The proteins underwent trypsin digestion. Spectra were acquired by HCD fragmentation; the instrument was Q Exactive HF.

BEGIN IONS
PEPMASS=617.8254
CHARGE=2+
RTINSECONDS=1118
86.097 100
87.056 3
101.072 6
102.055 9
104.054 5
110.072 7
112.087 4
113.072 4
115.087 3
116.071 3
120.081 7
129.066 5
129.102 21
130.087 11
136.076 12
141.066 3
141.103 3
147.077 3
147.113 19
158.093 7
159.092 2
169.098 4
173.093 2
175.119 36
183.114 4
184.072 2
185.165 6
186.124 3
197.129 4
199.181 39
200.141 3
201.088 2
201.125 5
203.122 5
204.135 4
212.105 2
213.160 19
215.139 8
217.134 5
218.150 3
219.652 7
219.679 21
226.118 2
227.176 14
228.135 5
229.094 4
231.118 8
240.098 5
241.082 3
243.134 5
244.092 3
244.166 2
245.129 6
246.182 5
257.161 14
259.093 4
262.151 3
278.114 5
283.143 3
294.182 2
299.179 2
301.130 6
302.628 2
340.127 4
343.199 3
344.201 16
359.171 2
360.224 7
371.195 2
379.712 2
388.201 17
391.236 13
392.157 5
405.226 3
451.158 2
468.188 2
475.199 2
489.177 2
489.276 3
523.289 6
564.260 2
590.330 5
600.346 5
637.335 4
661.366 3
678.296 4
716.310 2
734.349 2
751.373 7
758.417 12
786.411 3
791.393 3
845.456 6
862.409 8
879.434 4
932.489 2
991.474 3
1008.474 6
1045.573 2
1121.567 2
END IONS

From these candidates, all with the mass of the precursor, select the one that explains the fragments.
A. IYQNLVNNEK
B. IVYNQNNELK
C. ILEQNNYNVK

Choice C, ILEQNNYNVK. Number of matched b and y ions: 3 for A, 3 for B and 10 for C.

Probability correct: 0.99
Fragment ions: 86.10 -> imm. L/I, 87.06 -> imm. N, 101.07 -> imm. Q, 102.06 -> imm. E, 129.10 -> y1-H2O, 130.09 -> y1-NH3, 136.08 -> imm. Y, 147.11 -> y1, 199.18 -> a2, 227.18 -> b2, 246.18 -> y2, 343.20 -> y3-NH3, 360.22 -> y3, 371.20 -> int(LEQ), 392.16 -> int(NNY), 523.29 -> y4, 637.34 -> y5, 734.35 -> y6-NH3, 751.37 -> y6, 862.41 -> y7-NH3, 879.43 -> y7, 1008.47 -> y8, 1121.57 -> y9